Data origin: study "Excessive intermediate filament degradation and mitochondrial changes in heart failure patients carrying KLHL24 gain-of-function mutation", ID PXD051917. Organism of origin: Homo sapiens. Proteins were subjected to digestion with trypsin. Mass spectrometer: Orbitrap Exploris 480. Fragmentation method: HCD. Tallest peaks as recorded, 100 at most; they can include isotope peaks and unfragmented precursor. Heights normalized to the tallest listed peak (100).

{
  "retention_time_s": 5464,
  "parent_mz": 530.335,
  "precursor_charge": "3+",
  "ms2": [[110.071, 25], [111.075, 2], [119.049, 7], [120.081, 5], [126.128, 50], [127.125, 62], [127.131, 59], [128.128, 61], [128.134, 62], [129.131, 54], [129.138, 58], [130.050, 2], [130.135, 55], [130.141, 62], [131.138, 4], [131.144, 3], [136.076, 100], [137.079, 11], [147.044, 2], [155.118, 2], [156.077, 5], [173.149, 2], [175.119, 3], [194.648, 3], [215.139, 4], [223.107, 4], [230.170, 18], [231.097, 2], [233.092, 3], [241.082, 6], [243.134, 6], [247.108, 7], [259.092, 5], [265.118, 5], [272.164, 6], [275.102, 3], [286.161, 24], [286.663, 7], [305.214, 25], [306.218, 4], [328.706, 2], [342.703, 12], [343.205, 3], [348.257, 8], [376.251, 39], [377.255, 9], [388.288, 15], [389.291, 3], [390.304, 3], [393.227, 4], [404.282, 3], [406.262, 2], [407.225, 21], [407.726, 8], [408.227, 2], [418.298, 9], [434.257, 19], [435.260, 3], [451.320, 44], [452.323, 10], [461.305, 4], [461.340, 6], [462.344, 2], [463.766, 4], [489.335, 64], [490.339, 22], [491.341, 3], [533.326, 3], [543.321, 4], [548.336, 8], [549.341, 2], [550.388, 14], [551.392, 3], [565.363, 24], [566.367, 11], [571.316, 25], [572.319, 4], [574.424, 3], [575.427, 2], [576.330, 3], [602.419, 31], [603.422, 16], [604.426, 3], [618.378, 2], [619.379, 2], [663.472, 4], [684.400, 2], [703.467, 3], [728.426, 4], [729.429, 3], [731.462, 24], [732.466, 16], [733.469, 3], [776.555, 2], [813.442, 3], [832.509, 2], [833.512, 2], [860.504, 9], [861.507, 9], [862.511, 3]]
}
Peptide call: (+304.21)-EHLELIVK(+304.21)
Certainty: confident, 99%
Elemental formula: C61[13C]14H127N13[15N]4O19 | Calculated monoisotopic mass: 1587.9845 Da | Intensity explained: 58% | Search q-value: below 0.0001 | Observed mass: 1587.983 Da | Order not fixed by the main ion series: none
Marked peaks: y1 at 451.320, y2 at 550.388, y3 at 663.472, y4 at 776.555, b1 at 434.257, b2 at 571.316, b2²⁺ at 286.161, b3 at 684.400, b3²⁺ at 342.703, b4 at 813.442, b4²⁺ at 407.225, b5²⁺ at 463.766, a1 at 406.262, a2 at 543.321, immonium H at 110.071, intact tag at 305.214, reporter at 126.128, reporter at 127.125, reporter at 127.131, reporter at 128.128, reporter at 128.134, reporter at 129.131, reporter at 129.138, reporter at 130.135, reporter at 130.141, reporter at 131.138, reporter at 131.144, immonium H iso1 at 111.075, b2²⁺ iso1 at 286.663, intact tag iso1 at 306.218, b3²⁺ iso1 at 343.205, b4²⁺ iso1 at 407.726, b4²⁺ iso2 at 408.227, b1 iso1 at 435.260, y1 iso1 at 452.323, y2 iso1 at 551.392, b2 iso1 at 572.319